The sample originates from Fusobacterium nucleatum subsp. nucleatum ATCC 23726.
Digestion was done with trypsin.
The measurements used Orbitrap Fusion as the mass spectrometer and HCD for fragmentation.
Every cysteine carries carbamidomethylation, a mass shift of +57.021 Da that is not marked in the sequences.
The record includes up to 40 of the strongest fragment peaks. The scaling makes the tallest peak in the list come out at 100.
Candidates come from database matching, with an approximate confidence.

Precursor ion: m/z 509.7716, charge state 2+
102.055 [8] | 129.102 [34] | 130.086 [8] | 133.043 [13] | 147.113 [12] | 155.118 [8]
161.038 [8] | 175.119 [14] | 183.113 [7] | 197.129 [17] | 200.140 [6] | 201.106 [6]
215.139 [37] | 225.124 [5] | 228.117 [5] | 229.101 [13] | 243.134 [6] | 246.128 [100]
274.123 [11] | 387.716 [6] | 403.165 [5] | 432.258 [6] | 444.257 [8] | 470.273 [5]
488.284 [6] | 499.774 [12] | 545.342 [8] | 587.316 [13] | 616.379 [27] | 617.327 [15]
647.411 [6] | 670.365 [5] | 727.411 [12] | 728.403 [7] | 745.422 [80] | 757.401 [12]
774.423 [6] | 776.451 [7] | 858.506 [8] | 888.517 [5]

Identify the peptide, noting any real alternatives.
CIEAIREK, almost certain

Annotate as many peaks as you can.
147.11 [y1]; 432.26 [y3]; 545.34 [y4]; 616.38 [y5]; 745.42 [y6]; 858.51 [y7]; 274.12 [b2]; 403.17 [b3]; 129.10 [y1-H2O]; 130.09 [y1-NH3]; 727.41 [y6-H2O]; 133.04 [a1]; 246.13 [a2]; 215.14 [int(IE-CO)]; 225.12 [int(IE-H2O)]; 243.13 [int(IE)]; 470.27 [int(EAIR)]; 102.06 [E immonium]

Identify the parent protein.
3-keto-5-aminohexanoate cleavage enzyme (kce, Q8RHX2), residues 67 to 74.

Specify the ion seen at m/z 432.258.
m/z 432.258 = y3; the last 3 residues (REK), charge 1+.

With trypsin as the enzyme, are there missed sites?
missed=1; after R6.

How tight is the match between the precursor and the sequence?
The theoretical m/z is 509.7711, which gives an error of +0.9 ppm.